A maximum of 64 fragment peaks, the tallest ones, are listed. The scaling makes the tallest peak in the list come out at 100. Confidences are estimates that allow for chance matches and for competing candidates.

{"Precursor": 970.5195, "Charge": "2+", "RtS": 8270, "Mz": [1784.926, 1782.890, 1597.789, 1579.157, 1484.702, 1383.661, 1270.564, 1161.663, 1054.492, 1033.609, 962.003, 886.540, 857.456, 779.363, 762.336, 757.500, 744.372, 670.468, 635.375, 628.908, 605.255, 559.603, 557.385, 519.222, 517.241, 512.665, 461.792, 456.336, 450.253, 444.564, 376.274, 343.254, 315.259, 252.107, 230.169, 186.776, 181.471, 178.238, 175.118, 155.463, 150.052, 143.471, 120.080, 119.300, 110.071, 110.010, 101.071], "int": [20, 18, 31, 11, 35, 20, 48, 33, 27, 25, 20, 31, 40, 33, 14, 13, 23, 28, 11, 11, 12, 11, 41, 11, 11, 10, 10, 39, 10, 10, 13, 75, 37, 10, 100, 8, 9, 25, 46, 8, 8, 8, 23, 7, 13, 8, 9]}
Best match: (tmt)-LLTISEFQPTYQDR
Estimated confidence: firm, 99%
Formula: C85[13C]4H139N20[15N]O27 | Precursor mass error: -0.5 ppm | Bond coverage: 9 of 13 | Organism: Felis catus | Precursor neutral mass: 1939.024 Da | Peptide ends: one end was not made by the enzyme | Order taken from the database: P9-D13
Assigned peaks: 175.118 (y1 +R), 779.363 (y6), 1054.492 (y8 +FQ), 1270.564 (y10 +SE), 1383.661 (y11 +I), 1484.702 (y12 +T), 1597.789 (y13 +L), 343.254 (b1 +(tmt)-L), 456.336 (b2 +L), 557.385 (b3 +T), 670.468 (b4 +I), 757.500 (b5 +S), 886.540 (b6 +E), 1033.609 (b7 +F), 1161.663 (b8 +Q), 762.336 (y6-NH3), 315.259 (a1), 962.003 (parent-NH3^2+), 605.255 (internal PTYQD), 101.071 (imm(Q)), 120.080 (imm(F)), 230.169 (cleaved tag)

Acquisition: The sample material stems from Felis catus. Recorded for this sample: material: kidney cortex. The digestion used trypsin. What were the spectra measured on? Orbitrap Fusion Lumos.